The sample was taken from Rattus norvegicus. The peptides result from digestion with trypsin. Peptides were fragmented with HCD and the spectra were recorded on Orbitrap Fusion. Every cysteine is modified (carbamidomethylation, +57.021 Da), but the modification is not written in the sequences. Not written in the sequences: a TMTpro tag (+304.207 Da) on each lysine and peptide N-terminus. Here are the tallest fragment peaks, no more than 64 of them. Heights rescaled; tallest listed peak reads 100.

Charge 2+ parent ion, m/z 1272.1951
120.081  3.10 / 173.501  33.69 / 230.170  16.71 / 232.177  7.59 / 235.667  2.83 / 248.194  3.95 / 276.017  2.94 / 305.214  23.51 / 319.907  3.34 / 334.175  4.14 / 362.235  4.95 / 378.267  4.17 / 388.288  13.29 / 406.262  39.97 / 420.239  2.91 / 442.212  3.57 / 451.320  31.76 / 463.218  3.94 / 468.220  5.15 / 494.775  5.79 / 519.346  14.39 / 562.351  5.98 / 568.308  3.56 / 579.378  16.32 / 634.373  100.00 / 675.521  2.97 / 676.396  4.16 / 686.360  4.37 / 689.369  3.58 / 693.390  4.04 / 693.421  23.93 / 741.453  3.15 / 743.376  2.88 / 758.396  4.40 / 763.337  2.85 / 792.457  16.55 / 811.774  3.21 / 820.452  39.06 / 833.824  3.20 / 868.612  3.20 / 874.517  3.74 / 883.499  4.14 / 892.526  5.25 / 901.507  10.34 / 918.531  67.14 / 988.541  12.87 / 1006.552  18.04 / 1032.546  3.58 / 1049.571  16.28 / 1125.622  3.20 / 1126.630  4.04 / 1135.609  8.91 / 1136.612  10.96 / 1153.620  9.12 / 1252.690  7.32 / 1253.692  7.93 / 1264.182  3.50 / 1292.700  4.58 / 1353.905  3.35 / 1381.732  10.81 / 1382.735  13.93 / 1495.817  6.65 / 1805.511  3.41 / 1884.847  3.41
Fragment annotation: 634.373 (b3), 918.531 (y5), 406.262 (b1), 820.452 (b4), 451.320 (y1), 693.421 (y3), 305.214 (intact tag), 1006.552 (b6), 792.457 (a4), 579.378 (y2), 1049.571 (y6), 519.346 (b2), 1382.735 (b9 isotope), 988.541 (b6-H2O), 1136.612 (b7-H2O isotope), 1381.732 (b9), 901.507 (b5-H2O), 1153.620 (b7), 1135.609 (b7-H2O), 1253.692 (b8 isotope), 1252.690 (b8), 562.351 (y2-NH3), 468.220 (int(PQNQ)), 378.267 (a1), 676.396 (y3-NH3), 334.175 (int(VSF)), 1126.630 (a7 isotope), 463.218 (int(SFVE)), 1032.546 (y6-NH3), 1125.622 (a7), 120.081 (Imm-F)
Best hit: TIDWVSFVEIMPQNQK (very high, 99%)
Modifications: only the fixed ones
Error: +0.2 ppm
Intensity explained: 75%
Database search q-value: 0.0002
Residues whose order the peaks leave open: V5-S6, P12-Q13